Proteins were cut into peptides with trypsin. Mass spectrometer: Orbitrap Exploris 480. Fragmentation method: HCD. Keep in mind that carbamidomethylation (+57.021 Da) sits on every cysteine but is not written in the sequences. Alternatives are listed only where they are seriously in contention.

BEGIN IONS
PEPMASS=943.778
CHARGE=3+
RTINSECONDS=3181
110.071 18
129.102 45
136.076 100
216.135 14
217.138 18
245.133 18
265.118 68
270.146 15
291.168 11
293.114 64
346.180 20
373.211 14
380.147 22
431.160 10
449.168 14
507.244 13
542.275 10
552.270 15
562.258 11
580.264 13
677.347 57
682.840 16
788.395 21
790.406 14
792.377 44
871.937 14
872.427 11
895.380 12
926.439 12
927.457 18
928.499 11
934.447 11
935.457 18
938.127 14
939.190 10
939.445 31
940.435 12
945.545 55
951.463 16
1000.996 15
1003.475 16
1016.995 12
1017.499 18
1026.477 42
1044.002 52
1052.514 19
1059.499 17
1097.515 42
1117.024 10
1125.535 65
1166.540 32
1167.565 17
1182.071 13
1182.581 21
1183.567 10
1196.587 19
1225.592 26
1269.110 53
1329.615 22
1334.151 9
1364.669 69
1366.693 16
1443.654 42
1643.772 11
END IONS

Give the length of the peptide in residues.
26 residues in total.

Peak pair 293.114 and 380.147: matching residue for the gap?
Gap of 87.033 observed, consistent with residue mass 87.032 for serine (S).

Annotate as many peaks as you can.
291.168 -> y(3), 507.244 -> y(5), 677.347 -> y(7), 792.377 -> y(8), 939.445 -> y(9), 1026.477 -> y(10), 1097.515 -> y(11), 1196.587 -> y(12), 1364.669 -> y(14), 682.840 -> y(14)^2, 790.406 -> y(16)^2, 871.937 -> y(17)^2, 1044.002 -> y(20)^2, 1125.535 -> y(21)^2, 1182.071 -> y(22)^2, 1225.592 -> y(23)^2, 1269.110 -> y(24)^2, 293.114 -> b(2), 380.147 -> b(3), 580.264 -> b(5), 129.102 -> y(1)-H2O, 216.135 -> y(2)-H2O, 927.457 -> y(18)-H2O^2, 1117.024 -> y(21)-NH3^2, 449.168 -> b(4)-H2O, 562.258 -> b(5)-H2O, 265.118 -> a(2), 552.270 -> a(5), 136.076 -> Y immonium, 1182.581 -> y(22)^2+i

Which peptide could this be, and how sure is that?
* YESSLYSQEYSKPAVASFN[+0.9840]GLSEGSK	99%

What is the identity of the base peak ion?
Peak m/z 136.076 -> Y immonium: the immonium ion of tyrosine.

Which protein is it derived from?
Microtubule-associated protein 1B (Map1b, P14873), residues 1162 to 1187.

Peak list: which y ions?
y3, y5, y7, y8, y9, y10, y11, y12, y14, y16, y17, y20, y21, y22, y23 and y24.